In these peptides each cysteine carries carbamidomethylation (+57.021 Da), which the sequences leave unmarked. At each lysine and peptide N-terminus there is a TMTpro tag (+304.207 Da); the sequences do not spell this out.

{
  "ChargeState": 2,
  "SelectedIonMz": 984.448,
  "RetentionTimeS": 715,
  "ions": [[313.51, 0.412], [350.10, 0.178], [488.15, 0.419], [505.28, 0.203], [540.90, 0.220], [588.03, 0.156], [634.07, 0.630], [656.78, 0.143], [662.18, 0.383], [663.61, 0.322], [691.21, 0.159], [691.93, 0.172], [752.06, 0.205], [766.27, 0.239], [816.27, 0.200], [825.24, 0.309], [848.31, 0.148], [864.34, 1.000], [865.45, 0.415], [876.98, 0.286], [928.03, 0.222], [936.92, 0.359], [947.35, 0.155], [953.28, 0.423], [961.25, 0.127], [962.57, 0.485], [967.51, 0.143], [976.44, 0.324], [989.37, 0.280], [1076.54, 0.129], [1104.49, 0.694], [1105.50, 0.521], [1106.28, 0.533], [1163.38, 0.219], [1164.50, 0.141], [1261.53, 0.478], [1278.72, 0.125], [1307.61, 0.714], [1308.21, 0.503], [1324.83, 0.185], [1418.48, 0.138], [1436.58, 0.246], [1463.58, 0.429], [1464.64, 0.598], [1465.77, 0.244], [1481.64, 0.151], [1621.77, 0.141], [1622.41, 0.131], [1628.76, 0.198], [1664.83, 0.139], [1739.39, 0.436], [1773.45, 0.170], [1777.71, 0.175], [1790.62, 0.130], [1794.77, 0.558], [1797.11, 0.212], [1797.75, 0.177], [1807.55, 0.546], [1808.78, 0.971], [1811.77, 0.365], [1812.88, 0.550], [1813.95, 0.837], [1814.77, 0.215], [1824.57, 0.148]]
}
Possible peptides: {"GGNESDDLANGETGGDR": 0.99}
Modified residues: only the fixed ones
Chemical formula: C70[13C]7H123N23[15N]2O35
Calculated mass: 1966.8789 Da
Explained intensity: 27%
Backbone bonds with an ion: 8 of 16
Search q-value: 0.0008
Source protein: Transport and Golgi organization protein 1 homolog (Mia3, Q8BI84)
Residues: 1454-1470
Stretches of unproven order: G1-E4, S5-D6, L8-A9, T13-G14, G15-R17
Fragment assignments: 864.34 [b6], 1104.49 [y11], 634.07 [y6], 1105.50 [y11+i], 1463.58 [b12], 865.45 [b6+i], 662.18 [b4], 989.37 [y10], 766.27 [y15-H2O^2], 1163.38 [b9], 505.28 [a3 or y5], 691.21 [y7], 1621.77 [b14], 1164.50 [b9+i], 1418.48 [y14-NH3], 961.25 [b7-H2O]

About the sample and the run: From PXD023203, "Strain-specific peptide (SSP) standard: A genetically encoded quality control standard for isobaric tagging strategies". Sample organism: Mus musculus. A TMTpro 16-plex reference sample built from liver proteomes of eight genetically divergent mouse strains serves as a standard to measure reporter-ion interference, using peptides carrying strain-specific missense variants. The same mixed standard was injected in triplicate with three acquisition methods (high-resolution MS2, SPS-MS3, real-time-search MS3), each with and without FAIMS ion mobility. Sample conditions: material: liver; mixed channels: liver from 8 mouse strains (129S1/SvImJ, A/J, C57BL/6J, CAST/EiJ, NOD/ShiLtJ, NZO/HlLtJ, PWK/PhJ, WSB/EiJ). Proteins were cut into peptides with trypsin. The spectra come from Orbitrap Eclipse, and fragmentation was by CID. Fragment tolerance: 0.5 m/z.